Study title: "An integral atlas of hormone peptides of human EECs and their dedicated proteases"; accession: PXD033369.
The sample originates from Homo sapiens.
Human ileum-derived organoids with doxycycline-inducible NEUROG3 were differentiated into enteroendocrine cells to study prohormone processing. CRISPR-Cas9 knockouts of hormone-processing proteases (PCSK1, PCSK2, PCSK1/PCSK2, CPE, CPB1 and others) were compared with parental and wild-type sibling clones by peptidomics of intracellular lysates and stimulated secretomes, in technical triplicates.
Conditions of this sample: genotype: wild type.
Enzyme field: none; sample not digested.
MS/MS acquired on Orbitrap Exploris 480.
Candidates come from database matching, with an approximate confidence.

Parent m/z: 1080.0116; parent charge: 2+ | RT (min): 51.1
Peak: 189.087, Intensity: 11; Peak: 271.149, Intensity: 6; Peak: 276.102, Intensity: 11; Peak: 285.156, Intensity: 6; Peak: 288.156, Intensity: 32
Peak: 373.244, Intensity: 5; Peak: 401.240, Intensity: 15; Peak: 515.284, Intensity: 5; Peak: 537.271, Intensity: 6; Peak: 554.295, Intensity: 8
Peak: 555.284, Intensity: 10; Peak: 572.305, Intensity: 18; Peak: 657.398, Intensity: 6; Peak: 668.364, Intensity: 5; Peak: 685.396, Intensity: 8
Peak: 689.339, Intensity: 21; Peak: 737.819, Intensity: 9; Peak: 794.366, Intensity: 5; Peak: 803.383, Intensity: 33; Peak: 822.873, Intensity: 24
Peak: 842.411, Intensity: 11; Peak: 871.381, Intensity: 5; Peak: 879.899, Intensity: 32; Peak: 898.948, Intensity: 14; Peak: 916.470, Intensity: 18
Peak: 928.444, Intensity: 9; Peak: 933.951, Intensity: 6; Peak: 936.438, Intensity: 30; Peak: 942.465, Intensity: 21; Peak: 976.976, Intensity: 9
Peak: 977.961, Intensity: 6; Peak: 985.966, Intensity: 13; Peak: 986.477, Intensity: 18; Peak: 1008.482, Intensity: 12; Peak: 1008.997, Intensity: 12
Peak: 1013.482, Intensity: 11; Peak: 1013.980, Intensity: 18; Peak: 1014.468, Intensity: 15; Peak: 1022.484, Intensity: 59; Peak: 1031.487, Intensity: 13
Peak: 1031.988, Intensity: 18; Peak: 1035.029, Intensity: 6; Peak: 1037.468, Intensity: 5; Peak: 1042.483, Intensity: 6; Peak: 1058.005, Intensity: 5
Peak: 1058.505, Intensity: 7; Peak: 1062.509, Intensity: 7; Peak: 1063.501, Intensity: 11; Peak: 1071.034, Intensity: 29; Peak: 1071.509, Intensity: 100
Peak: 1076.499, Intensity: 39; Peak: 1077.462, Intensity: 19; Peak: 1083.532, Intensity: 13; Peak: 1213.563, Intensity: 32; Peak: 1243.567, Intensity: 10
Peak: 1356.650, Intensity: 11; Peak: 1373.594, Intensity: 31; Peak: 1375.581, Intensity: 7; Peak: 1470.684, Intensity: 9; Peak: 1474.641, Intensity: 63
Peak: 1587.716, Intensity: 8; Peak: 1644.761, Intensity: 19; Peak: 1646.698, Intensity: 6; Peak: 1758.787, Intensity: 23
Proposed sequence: STVINGITC[+57.0215]HC[+57.0215]INGRLSC[+57.0215]P (very strong)
Modified residues: carbamidomethylation on C9, carbamidomethylation on C11 and carbamidomethylation on C18; Calculated mass: 2158.0082 Da; Intensity explained: 80%; Backbone bonds with an ion: 16 of 18; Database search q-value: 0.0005; Source protein: Mucin-6 (MUC6, Q6W4X9); Protein positions: 736-754; Species: Homo sapiens; Measured neutral mass: 2158.009 Da
Peak labels: y2 = 276.102 | y6 = 689.339 | y7 = 803.383 | y8 = 916.470 | y9 = 1076.499 | y10 = 1213.563 | y11 = 1373.594 | y12 = 1474.641 | y12^2 = 737.819 | y13 = 1587.716 | y13^2 = 794.366 | y14 = 1644.761 | y14^2 = 822.873 | y15 = 1758.787 | y15^2 = 879.899 | y16^2 = 936.438 | y17^2 = 985.966 | b2 = 189.087 | b3 = 288.156 | b4 = 401.240 | b5 = 515.284 | b6 = 572.305 | b7 = 685.396 | b10 = 1083.532 | b11 = 1243.567 | b12 = 1356.650 | b13 = 1470.684 | b15^2 = 842.411 | b16^2 = 898.948 | b17^2 = 942.465 | b18^2 = 1022.484 | y9-18 = 1058.505 | y15-17^2 = 871.381 | y17-18^2 = 976.976 | b6-18 = 554.295 | b6-17 = 555.284 | b7-17 = 668.364 | b9-18 = 928.444 | b17-17^2 = 933.951 | b18-18^2 = 1013.482 | b18-17^2 = 1013.980 | a4 = 373.244 | a7 = 657.398 | precursor-17^2 = 1071.509 | ING internal = 285.156